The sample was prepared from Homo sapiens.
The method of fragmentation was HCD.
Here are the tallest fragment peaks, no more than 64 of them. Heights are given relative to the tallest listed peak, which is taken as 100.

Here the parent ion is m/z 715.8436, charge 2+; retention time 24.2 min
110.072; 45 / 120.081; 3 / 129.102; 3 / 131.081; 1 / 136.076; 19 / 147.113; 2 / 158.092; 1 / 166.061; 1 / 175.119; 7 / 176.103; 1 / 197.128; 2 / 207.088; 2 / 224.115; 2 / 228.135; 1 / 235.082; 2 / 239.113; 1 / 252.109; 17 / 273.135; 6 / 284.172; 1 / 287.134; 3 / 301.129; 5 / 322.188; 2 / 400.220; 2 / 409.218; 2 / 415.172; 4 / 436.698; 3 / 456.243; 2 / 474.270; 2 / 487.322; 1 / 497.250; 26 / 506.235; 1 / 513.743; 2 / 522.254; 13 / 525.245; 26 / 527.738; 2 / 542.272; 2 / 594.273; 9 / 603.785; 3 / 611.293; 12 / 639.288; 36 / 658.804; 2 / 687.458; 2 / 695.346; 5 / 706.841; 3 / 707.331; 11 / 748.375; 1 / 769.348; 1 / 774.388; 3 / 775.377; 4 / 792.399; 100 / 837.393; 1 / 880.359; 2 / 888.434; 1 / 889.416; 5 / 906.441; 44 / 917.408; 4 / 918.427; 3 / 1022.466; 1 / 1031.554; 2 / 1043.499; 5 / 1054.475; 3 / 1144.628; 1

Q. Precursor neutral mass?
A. The neutral mass is 1429.673 Da, from (m/z − 1.00728) × 2.

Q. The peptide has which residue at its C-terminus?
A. R, that is, arginine.

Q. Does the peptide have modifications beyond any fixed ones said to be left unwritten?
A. Yes, the peptide carries cyclisation to pyroglutamate on the N-terminus.

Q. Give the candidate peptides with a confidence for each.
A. [Gln->pyro-Glu]-QIYHNPTANSFR (99%)

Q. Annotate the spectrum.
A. [(110.072, "Imm-H"), (120.081, "Imm-F"), (136.076, "Imm-Y"), (158.092, "y1-NH3"), (175.119, "y1"), (197.128, "a2"), (224.115, "int. HN-CO"), (252.109, "int. HN"), (273.135, "int. YH-CO"), (287.134, "int. TAN"), (301.129, "int. YH"), (322.188, "y2"), (409.218, "y3"), (415.172, "int. YHN"), (497.250, "a4"), (506.235, "y4-NH3"), (513.743, "y9-NH3^2"), (522.254, "y9^2"), (525.245, "b4"), (603.785, "y10^2"), (611.293, "a5"), (639.288, "b5"), (695.346, "y6"), (706.841, "parent-H2O^2"), (707.331, "parent-NH3^2"), (774.388, "y7-H2O"), (775.377, "y7-NH3"), (792.399, "y7"), (837.393, "b7"), (888.434, "y8-H2O"), (889.416, "y8-NH3"), (906.441, "y8"), (1022.466, "b9"), (1043.499, "y9")]